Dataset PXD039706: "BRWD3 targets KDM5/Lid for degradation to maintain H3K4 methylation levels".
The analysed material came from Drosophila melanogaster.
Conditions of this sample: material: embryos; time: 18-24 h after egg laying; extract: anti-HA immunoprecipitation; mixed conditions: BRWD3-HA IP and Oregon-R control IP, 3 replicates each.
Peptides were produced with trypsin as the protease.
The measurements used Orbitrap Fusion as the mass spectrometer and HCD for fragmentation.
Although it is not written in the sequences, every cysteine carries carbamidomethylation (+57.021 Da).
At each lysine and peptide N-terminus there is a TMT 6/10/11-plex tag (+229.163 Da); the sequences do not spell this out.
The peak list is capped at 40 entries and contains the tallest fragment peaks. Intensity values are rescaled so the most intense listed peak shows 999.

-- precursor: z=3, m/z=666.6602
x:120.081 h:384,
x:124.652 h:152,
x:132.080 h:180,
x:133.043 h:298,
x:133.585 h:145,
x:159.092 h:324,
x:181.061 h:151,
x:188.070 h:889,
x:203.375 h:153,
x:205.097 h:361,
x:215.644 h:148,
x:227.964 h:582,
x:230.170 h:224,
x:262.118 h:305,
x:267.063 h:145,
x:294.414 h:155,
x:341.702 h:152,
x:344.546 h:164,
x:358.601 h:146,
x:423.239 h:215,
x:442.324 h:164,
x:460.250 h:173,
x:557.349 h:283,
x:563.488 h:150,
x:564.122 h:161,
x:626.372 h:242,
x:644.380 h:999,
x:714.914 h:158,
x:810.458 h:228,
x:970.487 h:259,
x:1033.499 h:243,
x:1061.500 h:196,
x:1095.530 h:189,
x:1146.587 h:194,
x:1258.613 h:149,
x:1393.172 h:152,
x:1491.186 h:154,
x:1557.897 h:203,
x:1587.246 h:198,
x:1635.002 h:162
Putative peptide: LVDSPCCIVTSQFGW
Match probability: 90%
PTMs: only the fixed ones | Chemical formula: C86[13C]4H137N20[15N]O26S2 | Monoisotopic mass: 1996.9590 Da | Precursor mass error: -0.1 ppm | Matched intensity: 41% | Bond coverage: 6 of 14 | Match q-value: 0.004 | From protein: Heat shock protein 83 (Hsp83, P02828) | Protein's organism: Drosophila melanogaster | Measured neutral mass: 1996.959 Da | Residues the ladder does not order: L1-V2, P5-C7, I8-F13
Ion assignments: 120.081 F immonium; 133.043 C(cam) immonium; 159.092 W immonium; 205.097 y1; 230.170 intact tag; 262.118 y2; 442.324 b2; 557.349 b3; 626.372 b4-H2O; 644.380 b4; 1033.499 a7; 1061.500 b7